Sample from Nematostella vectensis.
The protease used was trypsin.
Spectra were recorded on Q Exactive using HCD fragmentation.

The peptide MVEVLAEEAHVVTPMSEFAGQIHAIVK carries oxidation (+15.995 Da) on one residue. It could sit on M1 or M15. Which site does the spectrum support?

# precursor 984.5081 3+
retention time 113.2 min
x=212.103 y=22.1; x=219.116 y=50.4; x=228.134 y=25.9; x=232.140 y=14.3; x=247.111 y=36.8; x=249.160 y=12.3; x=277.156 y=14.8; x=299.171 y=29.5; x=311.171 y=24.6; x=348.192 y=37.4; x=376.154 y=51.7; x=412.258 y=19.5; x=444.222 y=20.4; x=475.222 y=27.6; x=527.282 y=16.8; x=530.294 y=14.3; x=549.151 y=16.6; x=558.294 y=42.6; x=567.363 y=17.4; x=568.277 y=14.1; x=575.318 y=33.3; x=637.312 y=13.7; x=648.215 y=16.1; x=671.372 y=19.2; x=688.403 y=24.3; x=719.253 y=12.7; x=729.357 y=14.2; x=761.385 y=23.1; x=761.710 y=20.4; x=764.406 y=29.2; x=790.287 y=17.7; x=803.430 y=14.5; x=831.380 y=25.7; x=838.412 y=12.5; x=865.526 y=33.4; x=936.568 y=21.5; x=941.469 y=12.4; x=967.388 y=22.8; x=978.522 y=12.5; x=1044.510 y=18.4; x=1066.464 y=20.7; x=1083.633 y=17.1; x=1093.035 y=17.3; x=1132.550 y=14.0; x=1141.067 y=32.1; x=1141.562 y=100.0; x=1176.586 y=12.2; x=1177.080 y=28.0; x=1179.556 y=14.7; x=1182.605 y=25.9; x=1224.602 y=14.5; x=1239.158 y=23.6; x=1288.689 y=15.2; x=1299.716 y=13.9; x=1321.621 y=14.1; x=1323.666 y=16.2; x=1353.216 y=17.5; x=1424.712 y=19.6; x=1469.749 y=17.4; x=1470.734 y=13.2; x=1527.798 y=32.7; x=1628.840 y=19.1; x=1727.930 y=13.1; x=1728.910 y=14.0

Placement on M1 fits b2 at 247.111, b3 at 376.154 and y14 at 1527.798; placement on M15 does not. The modification resides on M1; written in full, M(ox)VEVLAEEAHVVTPMSEFAGQIHAIVK.

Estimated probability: 0.99
Annotation: y5 (567.363); y8 (865.526); y9 (936.568); y10 (1083.633); y12 (1299.716); y14 (1527.798); y14++ (764.406); y15 (1628.840); y16 (1727.930); y22++ (1182.605); y23++ (1239.158); y24++ (1288.689); y25++ (1353.216); b2 (247.111); b3 (376.154); b4 (475.222); b11 (1224.602); b12 (1323.666); b13 (1424.712); b14++ (761.385); a2 (219.116); int(GQI) (299.171)